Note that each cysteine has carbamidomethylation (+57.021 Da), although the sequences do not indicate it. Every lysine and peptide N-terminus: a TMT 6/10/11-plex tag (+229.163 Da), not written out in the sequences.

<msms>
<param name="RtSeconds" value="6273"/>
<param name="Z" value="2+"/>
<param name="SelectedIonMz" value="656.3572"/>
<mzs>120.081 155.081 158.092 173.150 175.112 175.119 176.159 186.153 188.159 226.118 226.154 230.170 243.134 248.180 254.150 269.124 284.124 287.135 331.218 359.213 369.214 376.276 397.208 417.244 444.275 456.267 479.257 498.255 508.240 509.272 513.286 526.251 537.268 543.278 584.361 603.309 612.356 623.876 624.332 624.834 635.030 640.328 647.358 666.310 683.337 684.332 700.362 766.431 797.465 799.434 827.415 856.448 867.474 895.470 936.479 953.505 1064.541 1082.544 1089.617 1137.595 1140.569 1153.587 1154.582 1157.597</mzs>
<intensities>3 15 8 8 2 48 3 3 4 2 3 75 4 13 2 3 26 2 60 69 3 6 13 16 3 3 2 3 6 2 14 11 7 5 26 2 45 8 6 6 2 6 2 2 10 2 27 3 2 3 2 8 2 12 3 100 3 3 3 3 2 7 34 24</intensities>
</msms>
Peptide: EPGVPGELER (confidence 99%)
Matched intensity: 77% | Neutral mass: 1310.700 Da
Peak labels: [(175.119, "y1"), (417.244, "y3"), (603.309, "y5"), (700.362, "y6"), (799.434, "y7"), (856.448, "y8"), (953.505, "y9"), (359.213, "b1"), (456.267, "b2"), (513.286, "b3"), (612.356, "b4"), (766.431, "b6"), (895.470, "b7"), (1137.595, "b9"), (158.092, "y1-NH3"), (287.135, "y2-NH3"), (683.337, "y6-NH3"), (936.479, "y9-NH3"), (331.218, "a1"), (584.361, "a4"), (867.474, "a7"), (647.358, "precursor-H2O^2+"), (155.081, "internal PG"), (243.134, "internal EL"), (254.150, "internal PGV"), (284.124, "internal PGE"), (397.208, "internal PGEL"), (526.251, "internal PGELE"), (537.268, "internal PGVPGE"), (230.170, "whole tag")]

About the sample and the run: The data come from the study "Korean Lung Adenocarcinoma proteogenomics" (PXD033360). Source species: Homo sapiens. Recorded for this sample: material: lung tissue; clinical group: never-smoker lung adenocarcinoma without EGFR or ALK alteration; extract: tryptic peptides, high-pH reversed-phase fraction, global proteome; fraction: 6. Enzyme: trypsin. Fragmentation by HCD; spectra measured on Q Exactive.